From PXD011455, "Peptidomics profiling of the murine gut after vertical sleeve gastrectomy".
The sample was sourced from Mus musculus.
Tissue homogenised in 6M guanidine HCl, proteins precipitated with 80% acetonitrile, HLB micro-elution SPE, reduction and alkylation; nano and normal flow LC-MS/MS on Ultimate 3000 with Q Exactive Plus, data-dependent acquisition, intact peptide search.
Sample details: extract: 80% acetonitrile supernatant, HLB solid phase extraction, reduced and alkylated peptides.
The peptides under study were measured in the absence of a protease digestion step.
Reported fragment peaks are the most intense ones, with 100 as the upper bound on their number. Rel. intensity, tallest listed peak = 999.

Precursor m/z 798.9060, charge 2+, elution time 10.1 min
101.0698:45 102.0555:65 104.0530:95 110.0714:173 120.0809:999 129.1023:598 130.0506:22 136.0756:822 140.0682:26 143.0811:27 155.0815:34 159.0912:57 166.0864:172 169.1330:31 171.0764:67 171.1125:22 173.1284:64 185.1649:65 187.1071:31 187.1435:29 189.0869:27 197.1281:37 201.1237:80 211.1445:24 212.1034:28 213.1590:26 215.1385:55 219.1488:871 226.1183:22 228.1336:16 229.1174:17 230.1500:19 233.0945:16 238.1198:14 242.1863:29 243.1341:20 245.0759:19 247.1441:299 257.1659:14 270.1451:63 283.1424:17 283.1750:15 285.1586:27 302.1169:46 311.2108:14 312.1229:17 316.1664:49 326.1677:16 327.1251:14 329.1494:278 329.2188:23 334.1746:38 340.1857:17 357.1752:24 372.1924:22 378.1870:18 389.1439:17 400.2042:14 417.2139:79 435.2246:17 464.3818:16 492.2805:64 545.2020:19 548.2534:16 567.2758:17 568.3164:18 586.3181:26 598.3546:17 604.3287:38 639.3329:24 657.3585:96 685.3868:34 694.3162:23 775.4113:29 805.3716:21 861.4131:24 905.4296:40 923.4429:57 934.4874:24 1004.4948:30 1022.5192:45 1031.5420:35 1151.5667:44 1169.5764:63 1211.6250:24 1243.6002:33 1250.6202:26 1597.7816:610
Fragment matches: y1 +F (166.0864), y2 +Y (329.1494), y5 +KTV (657.3585), y9 (1031.5420), b2 +FV (247.1441), b3 +S (334.1746), b4 +T (435.2246), b11 (1169.5764), b3-H2O (316.1664), b4-H2O (417.2139), b5-H2O (548.2534), b11-H2O (1151.5667), a2 (219.1488), int ST-H2O (171.0764), int SI-CO (173.1284), int VS (187.1071), int ST (189.0869), int SI (201.1237), int KT (230.1500), int TM (233.0945), int IK (242.1863), int SIK (329.2188), int KTVY (492.2805), Imm-M (104.0530), Imm-F (120.0809), Imm-Y (136.0756)
Proposed peptides:
1. FVSTMSSSIKTVYF (confidence 99%)
Modified residues: none
Error: +4.3 ppm
Protein's organism: Mus musculus
Observed mass: 1595.797 Da